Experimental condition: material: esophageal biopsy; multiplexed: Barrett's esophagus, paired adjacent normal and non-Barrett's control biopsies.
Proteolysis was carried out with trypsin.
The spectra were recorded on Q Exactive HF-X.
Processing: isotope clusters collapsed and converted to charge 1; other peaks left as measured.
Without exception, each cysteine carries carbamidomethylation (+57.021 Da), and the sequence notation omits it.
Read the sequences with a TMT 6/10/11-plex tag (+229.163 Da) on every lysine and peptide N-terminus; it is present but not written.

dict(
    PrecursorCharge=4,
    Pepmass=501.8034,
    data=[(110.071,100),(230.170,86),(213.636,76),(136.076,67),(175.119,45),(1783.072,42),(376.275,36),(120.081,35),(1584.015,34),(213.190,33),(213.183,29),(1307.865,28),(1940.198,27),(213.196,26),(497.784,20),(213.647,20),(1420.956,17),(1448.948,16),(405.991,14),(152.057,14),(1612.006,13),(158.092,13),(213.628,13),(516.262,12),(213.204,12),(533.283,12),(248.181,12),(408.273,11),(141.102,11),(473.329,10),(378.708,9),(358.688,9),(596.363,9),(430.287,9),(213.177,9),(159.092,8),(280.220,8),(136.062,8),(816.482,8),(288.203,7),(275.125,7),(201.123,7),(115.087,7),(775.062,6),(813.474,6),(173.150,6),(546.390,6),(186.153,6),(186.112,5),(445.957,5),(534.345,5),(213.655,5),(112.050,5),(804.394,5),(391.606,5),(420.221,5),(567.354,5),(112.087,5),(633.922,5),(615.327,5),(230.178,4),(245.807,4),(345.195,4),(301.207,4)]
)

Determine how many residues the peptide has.
It contains 10 residues.

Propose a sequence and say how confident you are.
1) KIDKYLYAM(ox)R [0.98]

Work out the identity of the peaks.
175.119 y1; 408.273 b3++; 391.606 b4+++; 445.957 b5+++; 1448.948 b6; 1612.006 b7; 158.092 y1-NH3; 1420.956 a6; 1584.015 a7; 112.087 imm. R-NH3; 136.076 imm. Y; 230.170 cleaved tag

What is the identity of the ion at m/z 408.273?
The peak at m/z 408.273 comes from b3++, that is, the first 3 residues (KID), charge 2+.

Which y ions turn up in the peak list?
y1.

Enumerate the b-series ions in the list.
b3, b4, b5, b6 and b7.

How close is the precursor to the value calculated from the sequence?
The deviation from the calculated m/z of 501.8034 is -0.1 ppm.